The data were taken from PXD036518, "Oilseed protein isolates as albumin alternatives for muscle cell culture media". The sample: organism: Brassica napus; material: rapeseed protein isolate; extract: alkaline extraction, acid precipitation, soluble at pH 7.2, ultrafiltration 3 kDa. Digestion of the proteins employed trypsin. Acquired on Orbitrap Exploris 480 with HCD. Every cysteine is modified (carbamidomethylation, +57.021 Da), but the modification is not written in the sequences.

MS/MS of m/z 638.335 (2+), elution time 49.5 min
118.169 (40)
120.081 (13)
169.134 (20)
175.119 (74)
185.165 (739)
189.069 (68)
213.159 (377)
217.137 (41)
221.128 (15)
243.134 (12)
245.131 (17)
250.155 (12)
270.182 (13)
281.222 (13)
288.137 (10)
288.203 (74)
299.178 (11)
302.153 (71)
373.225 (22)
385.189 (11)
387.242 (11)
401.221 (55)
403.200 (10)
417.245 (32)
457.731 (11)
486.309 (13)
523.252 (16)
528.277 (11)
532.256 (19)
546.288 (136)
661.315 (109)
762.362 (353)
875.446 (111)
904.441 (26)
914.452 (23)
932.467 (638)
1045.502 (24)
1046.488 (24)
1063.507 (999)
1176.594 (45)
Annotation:
y1	175.12
y2	288.20
y3	417.25
y4	546.29
y5	661.32
y6	762.36
y7	875.45
y8	932.47
y9	1063.51
y9^2	532.26
y10	1176.59
b2	213.16
b4	401.22
y4-H2O	528.28
y8-H2O	914.45
y8-H2O^2	457.73
y9-H2O	1045.50
y9-NH3	1046.49
y9-H2O^2	523.25
a2	185.17
a4	373.23
int MG	189.07
int IM-CO	217.14
int EL	243.13
int IM	245.13
int IMG	302.15
int MGLT	403.20
Assignment: VIMGLTDEELR
Reliability: 99%
Alternatives: none
Mods: none
Formula: C54H94N14O19S
Calculated mass: 1274.6540 Da
Bond coverage: 10 of 10
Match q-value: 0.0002
Order taken from the database: none